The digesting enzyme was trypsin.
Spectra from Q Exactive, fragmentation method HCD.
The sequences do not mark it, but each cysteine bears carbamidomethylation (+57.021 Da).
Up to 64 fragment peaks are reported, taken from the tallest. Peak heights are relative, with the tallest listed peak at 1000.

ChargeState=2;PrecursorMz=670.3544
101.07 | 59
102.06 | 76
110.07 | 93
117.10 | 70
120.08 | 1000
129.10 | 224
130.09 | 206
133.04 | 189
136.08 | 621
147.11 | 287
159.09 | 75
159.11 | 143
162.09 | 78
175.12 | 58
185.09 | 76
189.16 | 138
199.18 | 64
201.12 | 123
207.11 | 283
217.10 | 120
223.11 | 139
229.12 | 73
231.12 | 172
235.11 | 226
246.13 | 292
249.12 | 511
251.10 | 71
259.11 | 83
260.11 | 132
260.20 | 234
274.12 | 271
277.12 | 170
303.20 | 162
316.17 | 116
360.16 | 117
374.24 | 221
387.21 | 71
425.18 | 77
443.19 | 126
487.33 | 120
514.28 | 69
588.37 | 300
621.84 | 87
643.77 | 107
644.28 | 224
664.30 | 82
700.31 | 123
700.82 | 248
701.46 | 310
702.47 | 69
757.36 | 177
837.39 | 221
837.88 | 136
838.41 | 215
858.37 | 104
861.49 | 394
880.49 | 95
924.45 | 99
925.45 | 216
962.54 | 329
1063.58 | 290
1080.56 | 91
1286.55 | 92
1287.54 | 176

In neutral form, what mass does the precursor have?
M = (m/z − 1.00728) × 2 = 1338.694 Da.

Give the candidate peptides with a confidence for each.
EFTTCLTIAGVK (fairly high, 90%)

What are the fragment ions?
120.08 is immonium F, 249.12 is a2, 861.49 is y8, 962.54 is y9, 701.46 is y7, 588.37 is y6, 1063.58 is y10, 147.11 is y1, 129.10 is y1-H2O, 374.24 is y4, 130.09 is y1-NH3, 133.04 is immonium C(cam), 277.12 is b2, 303.20 is y3, 487.33 is y5, 360.16 is b3-H2O, 259.11 is b2-H2O, 102.06 is a1

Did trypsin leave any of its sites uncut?
It has none.

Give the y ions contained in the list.
y1, y3, y4, y5, y6, y7, y8, y9 and y10.

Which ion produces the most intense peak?
The ion at m/z 120.08 is immonium F, corresponding to the immonium ion of phenylalanine.